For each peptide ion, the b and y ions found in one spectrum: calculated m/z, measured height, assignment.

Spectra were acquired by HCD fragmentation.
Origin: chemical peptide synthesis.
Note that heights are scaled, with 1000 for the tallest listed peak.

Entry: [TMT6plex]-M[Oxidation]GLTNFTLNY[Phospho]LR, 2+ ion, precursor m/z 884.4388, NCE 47
mass=175.119;height=1000 "y1"
mass=288.203;height=170 "y2"
mass=377.206;height=70 "b1"
mass=434.227;height=80 "b2"
mass=531.233;height=90 "y3"
mass=547.311;height=60 "b3"
mass=645.276;height=120 "y4"
mass=648.359;height=20 "b4"
mass=758.360;height=170 "y5"
mass=762.402;height=90 "b5"
mass=859.407;height=90 "y6"
mass=909.470;height=20 "b6"
mass=1006.476;height=60 "y7"
mass=1120.519;height=70 "y8"
mass=1391.672;height=40 "y11"

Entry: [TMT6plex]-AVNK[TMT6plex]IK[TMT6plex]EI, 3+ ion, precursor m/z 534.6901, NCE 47
mass=301.207;height=1000 "b1"
mass=400.276;height=480 "b2"
mass=436.292;height=400 "b4++"
mass=492.834;height=180 "b5++"
mass=514.319;height=320 "b3"
mass=601.897;height=120 "y6++"
mass=618.402;height=510 "y3"
mass=651.431;height=110 "y7++"
mass=731.486;height=250 "y4"

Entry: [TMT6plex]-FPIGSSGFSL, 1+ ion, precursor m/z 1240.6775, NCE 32
mass=219.134;height=20 "y2"
mass=377.239;height=1000 "b1"
mass=474.291;height=200 "b2"
mass=510.256;height=20 "y5"
mass=587.375;height=350 "b3"
mass=597.288;height=20 "y6"
mass=644.397;height=200 "b4"
mass=654.309;height=60 "y7"
mass=731.429;height=190 "b5"
mass=767.393;height=20 "y8"
mass=818.461;height=150 "b6"
mass=864.446;height=500 "y9"
mass=875.482;height=160 "b7"
mass=1022.551;height=160 "b8"
mass=1109.583;height=110 "b9"

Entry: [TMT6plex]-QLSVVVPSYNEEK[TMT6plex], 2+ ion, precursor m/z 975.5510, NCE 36
mass=358.229;height=640 "b1"
mass=376.276;height=400 "y1"
mass=471.313;height=310 "b2"
mass=505.318;height=190 "y2"
mass=558.345;height=630 "b3"
mass=634.361;height=110 "y3"
mass=657.413;height=660 "b4"
mass=748.404;height=140 "y4"
mass=756.482;height=900 "b5"
mass=855.550;height=430 "b6"
mass=911.467;height=110 "y5"
mass=998.499;height=80 "y6"
mass=1039.635;height=10 "b8"
mass=1095.552;height=1000 "y7"
mass=1194.620;height=240 "y8"
mass=1293.689;height=120 "y9"
mass=1392.757;height=30 "y10"
mass=1479.789;height=80 "y11"
mass=1592.873;height=40 "y12"

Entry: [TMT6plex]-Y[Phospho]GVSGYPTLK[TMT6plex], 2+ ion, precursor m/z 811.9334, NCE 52
mass=376.276;height=690 "y1"
mass=473.200;height=1000 "b1"
mass=489.360;height=300 "y2"
mass=530.221;height=910 "b2"
mass=590.407;height=110 "y3"
mass=629.290;height=340 "b3"
mass=687.460;height=210 "y4"
mass=716.322;height=220 "b4"
mass=773.343;height=210 "b5"
mass=936.407;height=70 "b6"

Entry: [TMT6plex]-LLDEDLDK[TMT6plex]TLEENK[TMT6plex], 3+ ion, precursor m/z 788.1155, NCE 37
mass=343.254;height=676 "b1"
mass=376.276;height=294 "y1"
mass=456.338;height=265 "b2"
mass=490.319;height=323 "y2"
mass=571.365;height=647 "b3"
mass=619.361;height=265 "y3"
mass=660.400;height=1000 "y7++"
mass=700.408;height=118 "b4"
mass=700.906;height=147 "b8++"
mass=717.914;height=88 "y8++"
mass=748.404;height=206 "y4"
mass=751.429;height=118 "b9++"
mass=774.456;height=412 "y9++"
mass=807.971;height=88 "b10++"
mass=815.435;height=412 "b5"
mass=831.969;height=88 "y10++"
mass=861.488;height=147 "y5"
mass=872.493;height=118 "b11++"
mass=896.491;height=206 "y11++"
mass=928.519;height=59 "b6"
mass=937.014;height=88 "b12++"
mass=954.004;height=118 "y12++"
mass=962.536;height=147 "y6"
mass=994.035;height=59 "b13++"
mass=1010.546;height=177 "y13++"
mass=1043.546;height=323 "b7"

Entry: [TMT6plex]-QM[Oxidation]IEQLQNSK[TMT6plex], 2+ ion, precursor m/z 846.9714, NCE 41
mass=358.229;height=1000 "b1"
mass=376.276;height=460 "y1"
mass=463.308;height=460 "y2"
mass=505.264;height=200 "b2"
mass=577.351;height=440 "y3"
mass=618.348;height=40 "b3"
mass=705.409;height=360 "y4"
mass=747.391;height=90 "b4"
mass=818.493;height=260 "y5"
mass=875.449;height=60 "b5"
mass=946.552;height=200 "y6"
mass=1075.594;height=160 "y7"
mass=1188.679;height=90 "y8"